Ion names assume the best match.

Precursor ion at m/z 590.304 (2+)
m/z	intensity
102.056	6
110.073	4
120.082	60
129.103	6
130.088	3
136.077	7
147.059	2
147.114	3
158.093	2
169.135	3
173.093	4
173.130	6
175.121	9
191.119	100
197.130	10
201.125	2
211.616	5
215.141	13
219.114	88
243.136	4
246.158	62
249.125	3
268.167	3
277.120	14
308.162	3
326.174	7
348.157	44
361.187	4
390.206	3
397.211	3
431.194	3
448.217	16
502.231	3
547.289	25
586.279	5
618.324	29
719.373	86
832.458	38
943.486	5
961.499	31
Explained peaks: [(175.121, "y1 +R"), (246.158, "y2 +A"), (361.187, "y3 +D"), (448.217, "y4 +S"), (547.289, "y5 +V"), (618.324, "y6 +A"), (719.373, "y7 +T"), (832.458, "y8 +I"), (961.499, "y9 +E"), (219.114, "b2 +AF"), (348.157, "b3 +E"), (158.093, "y1-NH3"), (431.194, "y4-NH3"), (943.486, "y9-H2O"), (191.119, "a2"), (173.093, "int TA"), (197.130, "int IT-H2O"), (215.141, "int IT"), (243.136, "int EI"), (249.125, "int FE-CO"), (277.120, "int FE"), (390.206, "int FEI"), (102.056, "imm(E)"), (120.082, "imm(F)")]
Putative peptide: AFEITAVSDAR, very strong, 99%
Modifications: none
Elemental formula: C51H82N14O18
Share of listed intensity explained: 91%
Bonds covered: 9 of 10
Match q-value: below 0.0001
Protein: 5-deoxy-glucuronate isomerase (iolB, P42413)
Residues: 98-108

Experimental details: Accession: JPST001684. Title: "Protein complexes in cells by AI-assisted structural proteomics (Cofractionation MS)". organism=Bacillus subtilis subsp. subtilis str. 168. Conditions of this sample: strain: 168. The peptides come from proteins digested with trypsin. The peptides were measured on Q Exactive.